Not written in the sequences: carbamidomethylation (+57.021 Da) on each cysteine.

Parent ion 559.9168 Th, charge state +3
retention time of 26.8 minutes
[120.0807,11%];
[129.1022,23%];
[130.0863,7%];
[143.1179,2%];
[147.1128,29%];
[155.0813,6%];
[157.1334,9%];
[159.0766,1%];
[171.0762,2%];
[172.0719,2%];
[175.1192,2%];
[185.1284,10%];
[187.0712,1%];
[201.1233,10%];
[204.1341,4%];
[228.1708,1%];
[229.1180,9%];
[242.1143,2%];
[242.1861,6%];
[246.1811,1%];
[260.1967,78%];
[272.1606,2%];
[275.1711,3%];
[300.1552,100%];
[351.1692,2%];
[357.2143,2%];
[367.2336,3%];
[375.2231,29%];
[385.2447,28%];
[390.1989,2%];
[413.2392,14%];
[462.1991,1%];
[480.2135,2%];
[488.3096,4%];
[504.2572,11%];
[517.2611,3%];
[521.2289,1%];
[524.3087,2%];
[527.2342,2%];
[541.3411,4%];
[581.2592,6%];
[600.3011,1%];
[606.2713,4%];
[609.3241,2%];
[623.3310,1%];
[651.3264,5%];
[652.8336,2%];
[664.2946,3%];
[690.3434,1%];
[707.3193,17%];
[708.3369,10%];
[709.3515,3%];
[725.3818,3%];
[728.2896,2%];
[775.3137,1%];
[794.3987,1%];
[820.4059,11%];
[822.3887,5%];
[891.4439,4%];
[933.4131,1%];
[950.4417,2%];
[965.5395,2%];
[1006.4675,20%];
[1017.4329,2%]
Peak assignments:
| m/z | ion |
|---|---|
| 147.1128 | y1 |
| 204.1341 | y2 |
| 351.1692 | y3 |
| 480.2135 | y4 |
| 581.2592 | y5 |
| 728.2896 | y6 |
| 504.2572 | b4 |
| 651.3264 | b5 |
| 708.3369 | b6 |
| 822.3887 | b7 |
| 950.4417 | b8 |
| 664.2946 | b11^2 |
| 129.1022 | y1-18 |
| 130.0863 | y1-17 |
| 462.1991 | y4-18 |
| 517.2611 | y5-64 |
| 690.3434 | b6-18 |
| 933.4131 | b8-17 |
| 623.3310 | a5 |
| 794.3987 | a7 |
| 120.0807 | imm. F |
Candidate: RFAEFGNQM[+15.9949]TEM[+15.9949]GK 99%
Theoretical neutral mass: 1676.7287 Da
Precursor error: -0.1 ppm
Share of listed intensity explained: 24%
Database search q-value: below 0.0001
Taxon: Dicentrarchus labrax
Precursor neutral mass: 1676.729 Da
Looks chimeric with: IDAITTDDAGK (2+), giving b2 229.1180, y3 275.1711, b3 300.1552, y4 390.1989, b4 413.2392, y6 606.2713, y7 707.3193, y8 820.4059, y9 891.4439, y10 1006.4675

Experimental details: The sample under study is from Dicentrarchus labrax. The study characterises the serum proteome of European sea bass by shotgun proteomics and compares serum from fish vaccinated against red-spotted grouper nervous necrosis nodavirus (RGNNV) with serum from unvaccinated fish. The sample: material: blood serum. Protein cleavage by trypsin. Mass spectrometer: Orbitrap Exploris 480.